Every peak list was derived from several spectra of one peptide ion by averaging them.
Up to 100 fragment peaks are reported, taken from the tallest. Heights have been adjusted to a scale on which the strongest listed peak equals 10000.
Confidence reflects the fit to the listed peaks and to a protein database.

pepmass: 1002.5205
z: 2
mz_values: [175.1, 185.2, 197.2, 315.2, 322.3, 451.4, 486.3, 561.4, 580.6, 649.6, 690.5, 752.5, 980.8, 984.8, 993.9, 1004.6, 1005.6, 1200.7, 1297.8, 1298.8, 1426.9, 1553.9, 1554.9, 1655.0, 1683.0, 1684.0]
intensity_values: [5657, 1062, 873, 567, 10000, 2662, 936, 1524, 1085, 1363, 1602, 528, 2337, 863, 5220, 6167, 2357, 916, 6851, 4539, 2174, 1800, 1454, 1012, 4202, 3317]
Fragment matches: 175.1 [y1 +R], 322.3 [y2 +F], 451.4 [y3 +E], 580.6 [y4 +E], 1004.6 [y8], 561.4 [b5], 690.5 [b6 +E], 1553.9 [b14], 1683.0 [b15 +E], 1200.7 [y10-NH3], 1297.8 [y11-NH3], 1426.9 [y12-NH3], 1655.0 [a15], 993.9 [precursor-H2O^2], 1005.6 [y8 isotope], 1298.8 [y11-NH3 isotope], 1554.9 [b14 isotope], 1684.0 [b15 isotope]
Best hit: GAVFWEPGRPLTLEEFR (0.90)
Chemical formula: C94H138N24O25
Theoretical neutral mass: 2003.0265 Da
Bonds covered: 7 of 16
Order taken from the database: G1-W5, P7-R9, P10-L13

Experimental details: Organism of origin: Zea mays. Fragmentation technique: HCD. Fragment tolerance: 0.5 m/z.